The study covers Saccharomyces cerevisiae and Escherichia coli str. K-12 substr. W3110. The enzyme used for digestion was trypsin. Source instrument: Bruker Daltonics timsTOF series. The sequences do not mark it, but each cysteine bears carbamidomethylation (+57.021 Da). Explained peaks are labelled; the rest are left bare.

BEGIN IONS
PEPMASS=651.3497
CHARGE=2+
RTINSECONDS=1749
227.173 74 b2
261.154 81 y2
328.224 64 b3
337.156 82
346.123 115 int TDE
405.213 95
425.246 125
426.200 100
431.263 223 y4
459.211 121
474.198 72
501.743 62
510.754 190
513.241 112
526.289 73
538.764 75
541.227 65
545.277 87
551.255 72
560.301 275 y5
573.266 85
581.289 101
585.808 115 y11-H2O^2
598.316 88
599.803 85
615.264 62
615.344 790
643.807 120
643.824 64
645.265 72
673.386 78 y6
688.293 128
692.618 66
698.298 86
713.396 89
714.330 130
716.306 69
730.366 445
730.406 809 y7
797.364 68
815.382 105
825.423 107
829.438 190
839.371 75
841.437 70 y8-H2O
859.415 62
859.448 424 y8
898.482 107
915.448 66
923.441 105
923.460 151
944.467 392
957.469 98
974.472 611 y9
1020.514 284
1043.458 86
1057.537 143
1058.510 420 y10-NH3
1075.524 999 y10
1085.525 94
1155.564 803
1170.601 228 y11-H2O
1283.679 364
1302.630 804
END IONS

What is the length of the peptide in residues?
12 residues.

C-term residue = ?
K, lysine.

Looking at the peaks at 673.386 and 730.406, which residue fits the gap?
The residue mass of glycine (G) is 57.021, which matches the gap of 57.020.

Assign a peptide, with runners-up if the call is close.
LLTDEGLEAVNK - 99%

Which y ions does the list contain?
y2, y4, y5, y6, y7, y8, y9 and y10.

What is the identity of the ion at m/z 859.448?
m/z 859.448 = y8; the last 8 residues (EGLEAVNK), charge 1+.

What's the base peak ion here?
m/z 1075.524 is y10: the last 10 residues (TDEGLEAVNK), charge 1+.

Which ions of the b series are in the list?
b2 and b3.